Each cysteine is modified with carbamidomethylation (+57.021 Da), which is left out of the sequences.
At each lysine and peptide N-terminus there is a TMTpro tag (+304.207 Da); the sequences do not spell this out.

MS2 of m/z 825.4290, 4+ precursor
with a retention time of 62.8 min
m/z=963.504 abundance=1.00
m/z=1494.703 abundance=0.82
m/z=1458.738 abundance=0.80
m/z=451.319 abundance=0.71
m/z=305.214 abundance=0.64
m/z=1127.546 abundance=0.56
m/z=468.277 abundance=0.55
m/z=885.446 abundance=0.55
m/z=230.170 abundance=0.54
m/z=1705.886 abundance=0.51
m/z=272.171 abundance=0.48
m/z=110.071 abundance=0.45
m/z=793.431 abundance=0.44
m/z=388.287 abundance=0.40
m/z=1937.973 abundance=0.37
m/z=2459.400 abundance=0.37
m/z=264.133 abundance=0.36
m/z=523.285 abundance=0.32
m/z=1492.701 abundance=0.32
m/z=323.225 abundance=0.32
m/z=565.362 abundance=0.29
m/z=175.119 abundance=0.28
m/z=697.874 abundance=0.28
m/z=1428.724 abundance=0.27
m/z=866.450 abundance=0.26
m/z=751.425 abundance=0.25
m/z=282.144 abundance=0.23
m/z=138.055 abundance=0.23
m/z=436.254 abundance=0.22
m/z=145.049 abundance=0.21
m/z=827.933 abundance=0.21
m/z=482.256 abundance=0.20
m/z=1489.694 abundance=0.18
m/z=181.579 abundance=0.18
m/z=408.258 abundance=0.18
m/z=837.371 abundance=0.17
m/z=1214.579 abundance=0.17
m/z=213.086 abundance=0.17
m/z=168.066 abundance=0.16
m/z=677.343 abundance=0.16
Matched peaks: 451.319 y1, 565.362 y2, 751.425 y4, 866.450 y5, 963.504 y6, 482.256 y6++, 1458.738 b8, 827.933 b10++, 885.446 b11++, 1937.973 b13, 1705.886 b11-CH4SO, 305.214 tag ion
Candidates, best first: {"GGDM[Oxidation]SEEKPVDPAPTTVPDGENK": "90%"}
Intensity explained: 39% | Backbone bonds with an ion: 9 of 22 | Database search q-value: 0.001 | Species: Mus musculus | Residues whose order the peaks leave open: G1-K8, P9-V10, P12-A13, P14-V17, G20-E21

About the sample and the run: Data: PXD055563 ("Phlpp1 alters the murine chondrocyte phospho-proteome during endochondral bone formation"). The sample originates from Mus musculus. Sample conditions: material: chondrocytes; extract: total protein (unenriched); fraction: 02. Proteins were proteolysed with trypsin. The mass spectrometer was Orbitrap Fusion Lumos.